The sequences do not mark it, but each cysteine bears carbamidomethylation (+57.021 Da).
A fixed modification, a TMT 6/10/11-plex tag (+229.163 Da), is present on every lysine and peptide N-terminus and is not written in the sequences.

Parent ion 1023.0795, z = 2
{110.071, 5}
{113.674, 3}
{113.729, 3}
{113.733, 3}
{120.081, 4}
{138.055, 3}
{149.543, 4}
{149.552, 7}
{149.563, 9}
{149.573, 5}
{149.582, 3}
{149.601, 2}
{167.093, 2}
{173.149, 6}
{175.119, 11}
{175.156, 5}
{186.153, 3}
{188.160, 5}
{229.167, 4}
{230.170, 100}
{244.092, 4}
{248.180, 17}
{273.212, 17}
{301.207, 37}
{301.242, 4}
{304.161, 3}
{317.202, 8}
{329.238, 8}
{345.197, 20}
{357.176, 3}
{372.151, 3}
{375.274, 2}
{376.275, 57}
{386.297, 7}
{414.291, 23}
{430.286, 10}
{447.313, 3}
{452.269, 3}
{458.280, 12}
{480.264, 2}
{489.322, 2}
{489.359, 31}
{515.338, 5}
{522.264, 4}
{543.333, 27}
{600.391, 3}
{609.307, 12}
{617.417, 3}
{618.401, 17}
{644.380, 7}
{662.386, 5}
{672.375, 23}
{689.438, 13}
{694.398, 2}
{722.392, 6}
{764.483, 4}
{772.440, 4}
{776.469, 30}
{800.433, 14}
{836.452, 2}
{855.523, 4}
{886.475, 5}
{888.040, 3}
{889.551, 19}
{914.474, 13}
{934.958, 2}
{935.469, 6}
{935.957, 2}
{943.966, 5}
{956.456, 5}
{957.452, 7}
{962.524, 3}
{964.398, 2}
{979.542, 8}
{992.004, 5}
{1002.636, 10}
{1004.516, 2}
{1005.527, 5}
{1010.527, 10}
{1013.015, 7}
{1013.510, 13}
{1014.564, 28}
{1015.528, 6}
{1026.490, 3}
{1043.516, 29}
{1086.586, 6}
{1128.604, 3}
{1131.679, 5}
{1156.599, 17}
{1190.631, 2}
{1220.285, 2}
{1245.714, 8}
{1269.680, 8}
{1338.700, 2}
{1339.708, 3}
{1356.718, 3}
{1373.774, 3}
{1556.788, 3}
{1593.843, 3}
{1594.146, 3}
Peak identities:
y(1): 376.275
y(2): 489.359
y(3): 618.401
y(4): 689.438
y(5): 776.469
y(6): 889.551
y(7): 1002.636
y(8): 1131.679
y(9): 1245.714
y(10): 1373.774
b(1): 301.207
b(2): 414.291
b(3): 543.333
b(4): 672.375
b(5): 800.433
b(6): 914.474
b(7): 1043.516
b(8): 1156.599
b(9): 1269.680
b(10): 1356.718
b(12): 1556.788
y(3)-H2O: 600.391
b(7)-NH3: 1026.490
b(10)-H2O: 1338.700
a(1): 273.212
a(2): 386.297
a(3): 515.338
a(4): 644.380
a(5): 772.440
a(6): 886.475
a(7): 1015.528
a(8): 1128.604
precursor-NH3++: 1014.564
internal NE: 244.092
internal NEL: 357.176
internal EQN: 372.151
intact tag: 230.170
b(10)-H2O M+1: 1339.708
Match: ALEEQNELLSAELK
Assignment confidence: near certain
Elemental formula: C84[13C]8H155N19[15N]2O30
Monoisotopic mass: 2044.1458 Da
Precursor error: -0.7 ppm
Explained intensity: 64%
Backbone bonds with an ion: 13 of 13
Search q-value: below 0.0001
Measured neutral mass: 2044.144 Da
Order not fixed by the main ion series: none

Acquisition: Sample organism: Sus scrofa domesticus. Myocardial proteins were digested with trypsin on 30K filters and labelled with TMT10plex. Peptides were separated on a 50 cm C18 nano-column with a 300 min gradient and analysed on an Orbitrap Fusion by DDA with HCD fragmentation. Proteins were subjected to digestion with trypsin. Recorded with HCD fragmentation (instrument: Orbitrap Fusion).